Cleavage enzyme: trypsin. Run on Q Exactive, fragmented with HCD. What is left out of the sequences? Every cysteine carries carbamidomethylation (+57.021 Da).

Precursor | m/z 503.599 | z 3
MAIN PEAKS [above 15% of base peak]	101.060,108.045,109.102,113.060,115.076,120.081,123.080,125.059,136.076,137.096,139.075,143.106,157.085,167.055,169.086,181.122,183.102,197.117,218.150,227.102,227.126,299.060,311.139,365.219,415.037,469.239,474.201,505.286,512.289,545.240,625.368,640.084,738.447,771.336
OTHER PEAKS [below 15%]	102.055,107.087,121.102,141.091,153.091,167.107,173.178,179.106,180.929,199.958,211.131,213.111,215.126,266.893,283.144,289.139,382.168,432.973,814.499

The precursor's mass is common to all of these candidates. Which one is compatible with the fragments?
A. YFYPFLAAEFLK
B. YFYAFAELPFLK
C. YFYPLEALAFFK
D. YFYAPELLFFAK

Pick D, YFYAPELLFFAK. In terms of matched b and y ions, the counts are 2 for A, 3 for B, 4 for C and 9 for D.

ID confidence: 99%
What each peak is:
Imm-E 102.055
Imm-F 120.081
Imm-Y 136.076
y2 218.150
a2 283.144
b2 311.139
y3 365.219
b3 474.201
y4 512.289
b4 545.240
y5 625.368
y6 738.447
b6 771.336